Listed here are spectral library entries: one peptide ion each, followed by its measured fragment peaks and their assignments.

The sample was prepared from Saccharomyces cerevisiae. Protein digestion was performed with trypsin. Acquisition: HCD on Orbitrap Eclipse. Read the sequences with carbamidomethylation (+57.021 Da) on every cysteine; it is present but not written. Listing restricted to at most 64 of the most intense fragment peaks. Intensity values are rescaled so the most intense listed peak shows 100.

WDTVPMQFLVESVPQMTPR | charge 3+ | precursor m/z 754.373
mass = 159.091 | int = 3 | ion = immonium W
mass = 181.633 | int = 3
mass = 226.118 | int = 4
mass = 233.128 | int = 28
mass = 244.165 | int = 19
mass = 249.159 | int = 3
mass = 261.123 | int = 41
mass = 272.171 | int = 5 | ion = y2
mass = 285.086 | int = 3
mass = 298.139 | int = 5
mass = 302.113 | int = 5 | ion = b2
mass = 357.159 | int = 11 | ion = int PMQ
mass = 357.248 | int = 3
mass = 365.189 | int = 20 | ion = y6++
mass = 373.218 | int = 4 | ion = y3
mass = 374.207 | int = 17
mass = 385.150 | int = 8 | ion = b3-H2O
mass = 403.161 | int = 9 | ion = b3
mass = 456.225 | int = 3 | ion = int VPMQ
mass = 458.206 | int = 3 | ion = int PQMT
mass = 474.235 | int = 4 | ion = a4
mass = 475.253 | int = 7
mass = 484.219 | int = 8 | ion = b4-H2O
mass = 502.230 | int = 4 | ion = b4
mass = 503.247 | int = 24
mass = 503.836 | int = 5
mass = 520.299 | int = 3
mass = 537.338 | int = 3
mass = 617.311 | int = 8 | ion = int PMQFL
mass = 632.316 | int = 5 | ion = y5
mass = 650.423 | int = 6
mass = 683.444 | int = 4
mass = 716.378 | int = 7 | ion = int PMQFLV
mass = 729.370 | int = 100 | ion = y6
mass = 746.474 | int = 4
mass = 763.507 | int = 9
mass = 779.462 | int = 3
mass = 796.526 | int = 3
mass = 828.434 | int = 7 | ion = y7
mass = 845.421 | int = 6
mass = 858.383 | int = 6 | ion = b7
mass = 875.523 | int = 3
mass = 892.549 | int = 5
mass = 914.442 | int = 5
mass = 915.467 | int = 17 | ion = y8
mass = 932.461 | int = 3
mass = 940.512 | int = 3
mass = 987.442 | int = 4 | ion = b8-H2O
mass = 988.430 | int = 4 | ion = b8-NH3
mass = 1005.448 | int = 6 | ion = b8
mass = 1006.663 | int = 59
mass = 1015.527 | int = 4
mass = 1022.541 | int = 4
mass = 1039.571 | int = 4
mass = 1044.512 | int = 21 | ion = y9
mass = 1100.527 | int = 4 | ion = b9-H2O
mass = 1118.534 | int = 3 | ion = b9
mass = 1135.701 | int = 25
mass = 1143.580 | int = 12 | ion = y10
mass = 1152.666 | int = 4
mass = 1248.787 | int = 24
mass = 1265.755 | int = 4
mass = 1411.845 | int = 4
mass = 1415.665 | int = 3 | ion = b12-H2O
Chance of being right: 99%

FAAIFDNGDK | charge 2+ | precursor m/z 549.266
mass = 157.133 | int = 11 | ion = int AI-CO
mass = 164.627 | int = 2
mass = 168.720 | int = 2
mass = 171.076 | int = 3
mass = 175.118 | int = 5
mass = 181.628 | int = 9
mass = 181.648 | int = 3
mass = 185.128 | int = 3 | ion = int AI
mass = 185.164 | int = 5
mass = 189.086 | int = 3
mass = 191.085 | int = 9
mass = 191.117 | int = 60 | ion = a2
mass = 191.136 | int = 4
mass = 199.071 | int = 2
mass = 201.123 | int = 4
mass = 219.079 | int = 7
mass = 219.112 | int = 69 | ion = b2
mass = 219.148 | int = 5
mass = 233.163 | int = 3
mass = 245.128 | int = 3
mass = 247.144 | int = 3
mass = 249.159 | int = 10
mass = 255.904 | int = 2
mass = 256.166 | int = 3 | ion = int AAI
mass = 277.153 | int = 3
mass = 284.046 | int = 2
mass = 287.103 | int = 2
mass = 290.150 | int = 37 | ion = b3
mass = 298.364 | int = 2
mass = 319.158 | int = 4 | ion = y3
mass = 334.105 | int = 4
mass = 375.238 | int = 6
mass = 380.188 | int = 2
mass = 393.666 | int = 5
mass = 416.176 | int = 4 | ion = y4-NH3
mass = 417.249 | int = 2
mass = 433.202 | int = 18 | ion = y4
mass = 434.764 | int = 3
mass = 439.187 | int = 2
mass = 440.963 | int = 3
mass = 480.738 | int = 3
mass = 503.178 | int = 6
mass = 517.268 | int = 6
mass = 531.199 | int = 4 | ion = y5-NH3
mass = 564.310 | int = 7
mass = 616.263 | int = 7
mass = 665.360 | int = 15
mass = 678.275 | int = 6 | ion = y6-NH3
mass = 695.159 | int = 3
mass = 695.297 | int = 74 | ion = y6
mass = 764.425 | int = 10
mass = 779.364 | int = 3 | ion = b7
mass = 786.329 | int = 5
mass = 808.383 | int = 42 | ion = y7
mass = 850.410 | int = 8
mass = 855.483 | int = 5
mass = 862.396 | int = 6 | ion = y8-NH3
mass = 879.422 | int = 100 | ion = y8
mass = 882.396 | int = 5
mass = 886.467 | int = 4
mass = 950.459 | int = 35 | ion = y9
mass = 960.461 | int = 7
mass = 984.464 | int = 3
Chance of being right: 99%